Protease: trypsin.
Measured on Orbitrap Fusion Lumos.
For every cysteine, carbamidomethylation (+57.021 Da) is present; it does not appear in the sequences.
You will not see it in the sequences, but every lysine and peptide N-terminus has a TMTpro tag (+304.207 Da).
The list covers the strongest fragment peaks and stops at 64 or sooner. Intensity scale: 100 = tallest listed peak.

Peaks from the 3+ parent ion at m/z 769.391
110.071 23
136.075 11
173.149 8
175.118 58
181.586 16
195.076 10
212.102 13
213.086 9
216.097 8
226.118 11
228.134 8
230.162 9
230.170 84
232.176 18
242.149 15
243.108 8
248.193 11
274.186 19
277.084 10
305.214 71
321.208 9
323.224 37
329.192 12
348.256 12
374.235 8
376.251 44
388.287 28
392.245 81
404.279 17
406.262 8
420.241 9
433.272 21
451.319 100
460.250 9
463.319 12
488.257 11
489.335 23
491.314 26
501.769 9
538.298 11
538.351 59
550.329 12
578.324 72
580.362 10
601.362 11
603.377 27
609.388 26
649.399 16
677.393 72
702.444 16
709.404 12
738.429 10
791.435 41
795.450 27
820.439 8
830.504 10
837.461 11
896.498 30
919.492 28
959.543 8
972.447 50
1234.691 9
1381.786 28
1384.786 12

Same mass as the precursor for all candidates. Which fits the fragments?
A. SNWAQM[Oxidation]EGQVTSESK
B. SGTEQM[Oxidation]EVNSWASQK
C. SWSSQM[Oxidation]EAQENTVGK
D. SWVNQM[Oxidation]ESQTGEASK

D, sequence SWVNQM[Oxidation]ESQTGEASK. How many b and y ions match? 3 for A, 2 for B, 3 for C and 11 for D.

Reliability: 99%
Ions assigned:
y1	451.319
b1	392.245
b3	677.393
b2	578.324
intact tag	305.214
y2	538.351
b4	791.435
y6	896.498
b5	919.492
y5	795.450
y3	609.388
a3	649.399
a2	550.329
y4	738.429
Probable second peptide in the scan: AINVQEEK/2 at m/z 769.96, with b2 489.335, y2 580.362, b3 603.377, b4 702.444, y3 709.404, b5 830.504, y4 837.461, b6 959.543